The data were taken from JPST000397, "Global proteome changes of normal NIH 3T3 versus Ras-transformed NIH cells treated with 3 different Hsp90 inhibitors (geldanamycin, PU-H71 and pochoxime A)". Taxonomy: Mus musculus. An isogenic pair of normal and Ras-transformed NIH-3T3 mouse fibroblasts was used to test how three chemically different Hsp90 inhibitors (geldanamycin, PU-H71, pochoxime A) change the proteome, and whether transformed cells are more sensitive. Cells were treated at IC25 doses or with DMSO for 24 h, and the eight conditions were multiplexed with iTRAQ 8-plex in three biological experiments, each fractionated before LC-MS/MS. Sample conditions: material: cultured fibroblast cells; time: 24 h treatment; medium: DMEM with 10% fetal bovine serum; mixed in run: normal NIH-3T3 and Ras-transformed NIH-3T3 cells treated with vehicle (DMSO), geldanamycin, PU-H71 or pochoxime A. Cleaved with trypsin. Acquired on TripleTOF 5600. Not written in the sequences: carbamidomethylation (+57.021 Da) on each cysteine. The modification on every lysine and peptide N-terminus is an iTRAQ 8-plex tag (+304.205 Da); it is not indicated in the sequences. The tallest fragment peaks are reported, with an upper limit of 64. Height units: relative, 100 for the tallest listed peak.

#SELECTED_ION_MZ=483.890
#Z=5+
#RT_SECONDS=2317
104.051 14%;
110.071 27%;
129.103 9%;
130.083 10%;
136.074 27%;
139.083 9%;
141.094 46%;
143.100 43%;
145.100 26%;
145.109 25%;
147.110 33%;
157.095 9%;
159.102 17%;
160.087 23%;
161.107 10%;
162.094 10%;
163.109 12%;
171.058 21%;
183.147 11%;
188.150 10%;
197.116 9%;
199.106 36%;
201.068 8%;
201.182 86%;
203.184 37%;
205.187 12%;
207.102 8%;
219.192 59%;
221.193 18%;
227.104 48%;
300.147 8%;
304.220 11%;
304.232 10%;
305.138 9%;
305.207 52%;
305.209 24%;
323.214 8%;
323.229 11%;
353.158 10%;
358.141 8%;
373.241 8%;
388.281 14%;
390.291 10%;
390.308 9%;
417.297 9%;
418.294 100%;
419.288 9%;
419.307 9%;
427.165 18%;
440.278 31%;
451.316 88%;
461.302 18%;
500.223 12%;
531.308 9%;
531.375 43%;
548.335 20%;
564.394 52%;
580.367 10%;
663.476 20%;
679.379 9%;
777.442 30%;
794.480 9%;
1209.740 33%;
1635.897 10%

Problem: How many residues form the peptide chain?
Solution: It contains 13 residues.

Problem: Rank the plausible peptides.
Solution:
* ILMDKPEMSVVLK (confidence 0.90)

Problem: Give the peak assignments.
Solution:
* 451.316 = y1
* 564.394 = y2
* 663.476 = y3
* 418.294 = b1
* 531.375 = b2
* 777.442 = b4
* 1209.740 = b5
* 1635.897 = b9-H2O
* 358.141 = internal PEM
* 104.051 = imm. M
* 305.209 = whole tag

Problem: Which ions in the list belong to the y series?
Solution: y1, y2 and y3.

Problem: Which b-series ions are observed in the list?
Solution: b1, b2, b4 and b5.